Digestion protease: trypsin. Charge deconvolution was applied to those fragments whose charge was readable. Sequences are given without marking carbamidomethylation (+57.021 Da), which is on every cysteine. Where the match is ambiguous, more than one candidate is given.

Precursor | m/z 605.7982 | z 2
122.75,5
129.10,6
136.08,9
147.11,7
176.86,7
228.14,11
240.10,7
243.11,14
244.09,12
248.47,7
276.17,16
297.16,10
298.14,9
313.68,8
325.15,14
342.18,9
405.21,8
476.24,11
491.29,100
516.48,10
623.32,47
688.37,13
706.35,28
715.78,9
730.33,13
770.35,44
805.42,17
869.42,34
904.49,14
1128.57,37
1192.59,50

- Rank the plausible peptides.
  QNVVM(+15.99)FAETR
Probability: 0.99

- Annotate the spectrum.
    243.11 b2+
  276.17 y2+
  325.15 b3-NH3+
  342.18 b3+
  405.21 y3+
  476.24 y4+
  623.32 y5+
  706.35 y6-CH4SO+
  770.35 y6+
  805.42 y7-CH4SO+
  869.42 y7+
  904.49 y8-CH4SO+

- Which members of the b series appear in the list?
  b2 and b3.

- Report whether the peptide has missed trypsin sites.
  No, none.

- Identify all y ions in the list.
  y2, y3, y4, y5, y6 and y7.

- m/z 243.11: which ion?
  m/z 243.11: b2+, the first 2 residues (QN), charge 1+.